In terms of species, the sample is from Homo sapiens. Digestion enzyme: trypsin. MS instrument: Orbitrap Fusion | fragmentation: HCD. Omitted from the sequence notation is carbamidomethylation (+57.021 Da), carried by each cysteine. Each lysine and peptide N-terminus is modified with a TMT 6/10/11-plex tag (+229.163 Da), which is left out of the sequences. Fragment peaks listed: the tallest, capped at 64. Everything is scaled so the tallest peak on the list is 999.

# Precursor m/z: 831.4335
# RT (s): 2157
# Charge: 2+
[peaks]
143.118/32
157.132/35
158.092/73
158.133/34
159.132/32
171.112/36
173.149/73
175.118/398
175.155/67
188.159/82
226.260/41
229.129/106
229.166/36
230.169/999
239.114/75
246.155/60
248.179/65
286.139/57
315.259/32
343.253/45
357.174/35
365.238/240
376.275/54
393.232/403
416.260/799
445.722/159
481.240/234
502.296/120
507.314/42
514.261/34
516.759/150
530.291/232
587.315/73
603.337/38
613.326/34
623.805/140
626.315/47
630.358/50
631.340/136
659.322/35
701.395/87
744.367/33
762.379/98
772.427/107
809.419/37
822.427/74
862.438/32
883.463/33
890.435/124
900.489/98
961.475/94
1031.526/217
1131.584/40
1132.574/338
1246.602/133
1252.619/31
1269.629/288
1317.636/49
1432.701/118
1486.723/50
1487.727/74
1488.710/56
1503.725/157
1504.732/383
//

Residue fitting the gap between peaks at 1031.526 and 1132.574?
Here the gap is 101.048, a match for threonine (T) with its residue mass of 101.048.

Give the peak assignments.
{"tag ion": 230.169, "y4": 416.260, "b1": 393.232, "y1": 175.118, "y11": 1132.574, "y12": 1269.629, "a1": 365.238, "b6++": 481.240, "b2": 530.291, "y10": 1031.526, "b7++": 516.759, "b9++": 623.805, "b3": 631.340, "b9": 1246.602, "b5": 890.435, "a2": 502.296, "y8": 772.427, "y2-NH3": 229.129, "b4": 762.379, "y9": 900.489, "b6": 961.475, "y7": 701.395, "int HT": 239.114, "parent-H2O++": 822.427, "y1-NH3": 158.092, "y2": 246.155, "int AVD": 286.139, "y6": 630.358, "b10": 1317.636, "y12-H2O++": 626.315, "b8": 1131.584, "a3": 603.337, "int AV": 171.112, "int AAVD": 357.174, "b10++": 659.322, "b3-H2O": 613.326, "y5-NH3": 514.261, "y9-NH3": 883.463, "a5": 862.438, "int AV-CO": 143.118, "y12-NH3": 1252.619}

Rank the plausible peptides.
YHTMQAAVDAVAR (prob. 99%)